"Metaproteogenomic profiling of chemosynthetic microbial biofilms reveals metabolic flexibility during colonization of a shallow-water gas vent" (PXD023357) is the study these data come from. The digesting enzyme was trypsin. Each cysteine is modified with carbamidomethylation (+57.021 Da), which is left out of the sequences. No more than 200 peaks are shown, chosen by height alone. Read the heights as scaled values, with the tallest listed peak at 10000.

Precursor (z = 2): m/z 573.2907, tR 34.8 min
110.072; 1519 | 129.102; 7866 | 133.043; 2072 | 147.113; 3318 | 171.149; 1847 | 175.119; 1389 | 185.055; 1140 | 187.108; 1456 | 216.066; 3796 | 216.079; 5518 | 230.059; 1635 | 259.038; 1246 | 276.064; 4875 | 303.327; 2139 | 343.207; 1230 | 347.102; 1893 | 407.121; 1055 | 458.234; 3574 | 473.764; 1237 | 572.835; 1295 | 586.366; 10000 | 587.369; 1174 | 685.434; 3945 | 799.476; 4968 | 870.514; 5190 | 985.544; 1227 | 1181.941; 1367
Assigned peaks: 147.113 y1, 586.366 y5, 685.434 y6, 799.476 y7, 870.514 y8, 985.544 y9, 276.064 b2, 347.102 b3, 129.102 y1-H2O, 133.043 a1, 187.108 int VS, 343.207 int SVR, 587.369 y5 iso1
Call: CDANVSVRPK
Probability: 0.99
Precursor mass error: +0.8 ppm; Intensity explained: 63%; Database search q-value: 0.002; Neutral mass: 1144.567 Da